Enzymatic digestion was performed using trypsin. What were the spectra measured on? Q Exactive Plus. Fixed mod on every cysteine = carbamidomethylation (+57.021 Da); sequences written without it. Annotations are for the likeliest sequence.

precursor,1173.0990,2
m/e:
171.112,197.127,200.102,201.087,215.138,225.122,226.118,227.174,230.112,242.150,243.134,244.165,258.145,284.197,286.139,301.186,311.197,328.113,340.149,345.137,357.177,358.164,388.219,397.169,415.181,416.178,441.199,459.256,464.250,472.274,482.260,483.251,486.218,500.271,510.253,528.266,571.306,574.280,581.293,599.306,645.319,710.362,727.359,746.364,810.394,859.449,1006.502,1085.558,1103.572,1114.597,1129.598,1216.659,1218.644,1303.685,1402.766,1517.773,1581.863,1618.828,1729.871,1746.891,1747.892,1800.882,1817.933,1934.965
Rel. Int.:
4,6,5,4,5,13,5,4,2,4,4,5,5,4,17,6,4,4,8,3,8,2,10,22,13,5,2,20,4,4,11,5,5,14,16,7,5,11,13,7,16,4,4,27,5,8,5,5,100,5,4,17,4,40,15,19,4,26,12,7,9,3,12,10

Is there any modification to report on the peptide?
No, there is none to report.

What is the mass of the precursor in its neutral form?
Multiplying (m/z − 1.00728) by 2 gives a neutral mass of 2344.183 Da.

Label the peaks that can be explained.
int GL: 171.11
int AQ: 200.10
a2: 215.14
b2-H2O: 225.12
int QT: 230.11
int GLA: 242.15
b2: 243.13
y2: 244.17
int LDG: 286.14
y3: 301.19
b3-H2O: 340.15
int QTD: 345.14
int DGLA: 357.18
b3: 358.16
y4: 388.22
b4-H2O: 397.17
b4: 415.18
int AQTD: 416.18
y5: 459.26
a5: 500.27
b5-H2O: 510.25
b5: 528.27
a6: 571.31
y6: 574.28
b6-H2O: 581.29
b6: 599.31
y7: 645.32
b7: 727.36
y8: 746.36
b8-H2O: 810.39
y9: 859.45
y11-H2O: 1085.56
y11: 1103.57
y12: 1216.66
y13: 1303.69
y14: 1402.77
y15: 1517.77
y16: 1618.83
y17-NH3: 1729.87
y17: 1746.89
y17 isotope: 1747.89
y18-NH3: 1800.88
y18: 1817.93

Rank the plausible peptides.
ELDGLAQTDVSLPFITADASGPK (confidence 99%)

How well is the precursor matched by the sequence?
Calculated m/z: 1173.0972; error: +1.5 ppm.

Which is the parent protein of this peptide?
Heat shock protein 70 (PTTT1_LOCUS3339, A0A8J9X113), residues 249 to 271.